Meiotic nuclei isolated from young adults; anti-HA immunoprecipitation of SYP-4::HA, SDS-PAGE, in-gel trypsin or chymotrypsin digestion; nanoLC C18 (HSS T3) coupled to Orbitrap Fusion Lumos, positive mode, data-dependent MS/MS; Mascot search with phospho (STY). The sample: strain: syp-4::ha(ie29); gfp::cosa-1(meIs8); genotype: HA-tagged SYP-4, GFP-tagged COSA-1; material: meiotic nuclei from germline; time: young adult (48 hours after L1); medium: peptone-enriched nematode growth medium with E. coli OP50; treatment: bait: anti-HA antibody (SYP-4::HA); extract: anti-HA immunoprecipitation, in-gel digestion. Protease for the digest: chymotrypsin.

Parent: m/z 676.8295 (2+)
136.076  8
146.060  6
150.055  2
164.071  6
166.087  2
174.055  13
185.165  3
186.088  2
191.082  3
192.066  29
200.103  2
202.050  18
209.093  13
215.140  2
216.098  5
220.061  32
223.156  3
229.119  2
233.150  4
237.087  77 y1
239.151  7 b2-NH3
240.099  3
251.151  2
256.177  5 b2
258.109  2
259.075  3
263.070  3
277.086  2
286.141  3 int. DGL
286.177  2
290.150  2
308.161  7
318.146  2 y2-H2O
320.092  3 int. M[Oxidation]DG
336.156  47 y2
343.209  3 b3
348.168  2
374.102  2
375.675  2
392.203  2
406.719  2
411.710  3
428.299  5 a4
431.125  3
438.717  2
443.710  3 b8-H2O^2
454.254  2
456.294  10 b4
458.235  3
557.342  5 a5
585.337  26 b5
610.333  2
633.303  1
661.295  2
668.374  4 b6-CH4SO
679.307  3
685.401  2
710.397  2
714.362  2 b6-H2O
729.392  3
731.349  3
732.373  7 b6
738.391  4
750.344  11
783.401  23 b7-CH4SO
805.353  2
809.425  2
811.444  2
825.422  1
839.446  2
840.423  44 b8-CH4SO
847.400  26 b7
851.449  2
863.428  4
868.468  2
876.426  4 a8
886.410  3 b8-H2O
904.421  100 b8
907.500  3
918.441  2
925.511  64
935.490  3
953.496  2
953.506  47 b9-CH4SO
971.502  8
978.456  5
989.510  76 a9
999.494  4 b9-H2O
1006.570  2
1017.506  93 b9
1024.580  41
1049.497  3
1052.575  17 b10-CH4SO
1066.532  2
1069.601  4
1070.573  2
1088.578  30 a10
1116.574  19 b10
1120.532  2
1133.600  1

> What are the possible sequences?
VRSIEM[Oxidation]DGLVW[Dioxidation]
Match probability: 90%

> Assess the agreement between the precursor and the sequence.
Compared with the calculated m/z (676.8294), the error amounts to +0.2 ppm.

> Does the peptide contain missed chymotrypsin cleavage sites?
Number missed: 1, directly after L9.

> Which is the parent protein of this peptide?
Probable elongation factor 1-beta/1-delta 1 (eef-1B.1, P34460), residues 149 to 159 (shared; other genes: 1).

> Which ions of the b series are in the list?
b2, b3, b4, b5, b6, b7, b8, b9 and b10.